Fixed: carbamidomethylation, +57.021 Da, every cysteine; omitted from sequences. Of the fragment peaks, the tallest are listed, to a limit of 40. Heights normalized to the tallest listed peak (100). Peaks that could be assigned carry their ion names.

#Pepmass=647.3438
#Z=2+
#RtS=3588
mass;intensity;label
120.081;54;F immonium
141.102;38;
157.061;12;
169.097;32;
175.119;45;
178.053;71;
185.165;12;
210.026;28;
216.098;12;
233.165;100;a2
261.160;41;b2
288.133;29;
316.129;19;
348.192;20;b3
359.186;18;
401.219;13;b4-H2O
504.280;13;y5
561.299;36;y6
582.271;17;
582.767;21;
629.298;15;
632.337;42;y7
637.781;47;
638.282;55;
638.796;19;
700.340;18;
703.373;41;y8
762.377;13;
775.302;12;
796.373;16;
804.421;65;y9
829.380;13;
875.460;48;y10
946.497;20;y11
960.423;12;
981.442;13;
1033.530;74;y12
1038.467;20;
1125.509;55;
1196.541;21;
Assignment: LFSAATAAGGQATK
ID confidence: very high
Other candidates: none in contention
Calculated monoisotopic mass: 1292.6725 Da
Backbone bonds with an ion: 8 of 13
Taxon: Pseudomonas aeruginosa

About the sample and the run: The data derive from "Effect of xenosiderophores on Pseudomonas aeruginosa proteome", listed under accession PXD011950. Taxonomy: Pseudomonas aeruginosa PAO1. The sample: strain: PAO1; material: cell lysate; medium: iron-starvation medium. Proteins were proteolysed with trypsin. Spectra from Q Exactive.